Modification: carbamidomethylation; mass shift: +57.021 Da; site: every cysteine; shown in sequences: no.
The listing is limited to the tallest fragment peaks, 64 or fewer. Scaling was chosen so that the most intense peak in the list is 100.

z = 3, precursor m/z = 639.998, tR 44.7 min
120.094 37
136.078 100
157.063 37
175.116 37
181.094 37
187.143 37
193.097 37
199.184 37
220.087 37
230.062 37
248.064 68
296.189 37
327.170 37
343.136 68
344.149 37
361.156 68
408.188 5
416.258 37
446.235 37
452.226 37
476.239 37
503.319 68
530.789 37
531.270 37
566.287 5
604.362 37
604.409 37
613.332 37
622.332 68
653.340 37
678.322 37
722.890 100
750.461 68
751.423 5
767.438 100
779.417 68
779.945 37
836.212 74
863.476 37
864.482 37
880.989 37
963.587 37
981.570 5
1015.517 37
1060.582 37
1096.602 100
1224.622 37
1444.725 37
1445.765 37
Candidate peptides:
1. CSIIGYQDTLYTLSKR: 0.99
Calculated monoisotopic mass: 1916.9666 Da | Intensity explained: 49% | Order taken from the database: C1-S2, T9-L10, L13-K15
Labelled peaks: y1 175.116, y4 503.319, y5 604.362, y6 767.438, y8 981.570, y9 1096.602, y10 1224.622, y12 1444.725, y12^2 722.890, y13^2 779.417, b2 248.064, b3 361.156, b5 531.270, y7-NH3 863.476, y8-H2O 963.587, b2-H2O 230.062, b3-H2O 343.136, imm Y 136.078, y7-NH3 iso1 864.482

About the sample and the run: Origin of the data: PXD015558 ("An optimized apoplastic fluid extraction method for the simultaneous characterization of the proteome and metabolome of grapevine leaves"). The sample material stems from Vitis vinifera. The sample: material: leaf apoplastic fluid; extract: apoplastic proteins, methanol/ammonium acetate precipitated, in-gel trypsin digest. Digested with trypsin. MS used: TripleTOF 6600.